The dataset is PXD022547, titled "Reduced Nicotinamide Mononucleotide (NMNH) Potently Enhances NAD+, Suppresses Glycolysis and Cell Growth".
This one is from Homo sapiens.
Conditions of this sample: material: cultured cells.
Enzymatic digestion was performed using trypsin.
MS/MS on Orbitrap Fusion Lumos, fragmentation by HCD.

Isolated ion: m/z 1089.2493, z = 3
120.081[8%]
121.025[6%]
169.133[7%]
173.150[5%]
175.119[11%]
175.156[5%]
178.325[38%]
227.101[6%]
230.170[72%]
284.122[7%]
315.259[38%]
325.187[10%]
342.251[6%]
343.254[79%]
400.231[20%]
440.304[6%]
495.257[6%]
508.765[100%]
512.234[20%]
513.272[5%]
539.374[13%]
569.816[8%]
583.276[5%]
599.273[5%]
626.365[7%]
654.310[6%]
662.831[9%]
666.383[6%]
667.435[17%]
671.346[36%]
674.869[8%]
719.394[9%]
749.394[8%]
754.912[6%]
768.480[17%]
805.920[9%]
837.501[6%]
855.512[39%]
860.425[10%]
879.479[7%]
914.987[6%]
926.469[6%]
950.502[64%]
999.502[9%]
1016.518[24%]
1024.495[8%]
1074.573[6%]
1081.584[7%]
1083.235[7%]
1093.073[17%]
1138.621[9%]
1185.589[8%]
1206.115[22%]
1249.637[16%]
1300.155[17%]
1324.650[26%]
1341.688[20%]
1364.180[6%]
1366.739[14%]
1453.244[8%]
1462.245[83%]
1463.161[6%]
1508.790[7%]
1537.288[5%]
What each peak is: immonium F 120.081; y1 175.119; int PE 227.101; whole tag 230.170; int PEG 284.122; a1 315.259; int PVQ 325.187; b1 343.254; y4 400.231; b2 440.304; y10++ 508.765; int PEGLD 512.234; b3 539.374; y13-NH3++ 662.831; b4 667.435; y13++ 671.346; y15++ 749.394; b5 768.480; y16++ 805.920; b6-H2O 837.501; b6 855.512; y17++ 879.479; y18++ 914.987; y19++ 950.502; y10-NH3 999.502; y10 1016.518; p-H2O+++ 1083.235; y22++ 1093.073; b9 1138.621; y24++ 1206.115; y25++ 1249.637; y26++ 1300.155; y13-NH3 1324.650; y13 1341.688; y27++ 1364.180; b11 1366.739; y29-H2O++ 1453.244; y29++ 1462.245; b13 1508.790; b29-H2O++ 1537.288
Possible peptides: {"[TMT6plex]-LPVQTSPEGLDAAFIGVPLDTGTSNRPGAR": 0.99}
Modified residues: a TMT 6/10/11-plex tag on the N-terminus
Elemental formula: C140[13C]4H234N39[15N]O46
Precursor mass error: -1.4 ppm
Bonds covered: 17 of 29
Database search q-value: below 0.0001
Source protein: Guanidino acid hydrolase, mitochondrial (AGMAT, Q9BSE5)
Position in protein: 62-91
Species: Homo sapiens
Neutral mass: 3264.726 Da
Stretches of unproven order: P7-E8, L10-D11, G16-V17, P18-D20, T21-R26, P27-A29